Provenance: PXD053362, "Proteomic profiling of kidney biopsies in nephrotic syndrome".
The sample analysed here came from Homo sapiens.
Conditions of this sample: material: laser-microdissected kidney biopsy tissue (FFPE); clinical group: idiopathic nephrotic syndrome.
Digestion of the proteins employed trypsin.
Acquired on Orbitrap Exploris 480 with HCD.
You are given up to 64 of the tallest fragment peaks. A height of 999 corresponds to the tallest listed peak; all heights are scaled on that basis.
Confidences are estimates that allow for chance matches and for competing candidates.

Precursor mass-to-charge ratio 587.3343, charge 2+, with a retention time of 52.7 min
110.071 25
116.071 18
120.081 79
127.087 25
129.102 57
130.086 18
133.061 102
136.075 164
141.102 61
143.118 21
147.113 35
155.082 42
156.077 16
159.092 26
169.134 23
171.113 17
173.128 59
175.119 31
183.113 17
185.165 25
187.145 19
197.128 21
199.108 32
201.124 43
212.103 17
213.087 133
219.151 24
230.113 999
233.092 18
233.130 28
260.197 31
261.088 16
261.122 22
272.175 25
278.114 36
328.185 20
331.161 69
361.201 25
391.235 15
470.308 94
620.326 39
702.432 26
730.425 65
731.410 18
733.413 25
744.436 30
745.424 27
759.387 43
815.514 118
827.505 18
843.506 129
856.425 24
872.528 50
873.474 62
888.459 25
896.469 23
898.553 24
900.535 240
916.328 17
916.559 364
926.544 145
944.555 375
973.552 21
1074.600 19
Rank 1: VTLRPYLTPN (high)
Monoisotopic mass: 1172.6554 Da
Backbone bonds with an ion: 7 of 9
Protein match: Aminopeptidase N (ANPEP, P15144)
Order not fixed by the main ion series: L3-R4, P5-Y6
Matched peaks: 133.061 [y1], 136.075 [Imm-Y], 171.113 [int. TP-CO], 173.128 [a2], 183.113 [b2-H2O], 199.108 [int. TP], 201.124 [b2], 212.103 [y2-H2O], 213.087 [y2-NH3], 230.113 [y2], 233.130 [int. PY-CO], 261.122 [int. PY], 331.161 [y3], 470.308 [b4], 702.432 [a6], 730.425 [b6], 815.514 [a7], 843.506 [b7], 916.559 [a8], 926.544 [b8-H2O], 944.555 [b8], 973.552 [y8], 1074.600 [y9]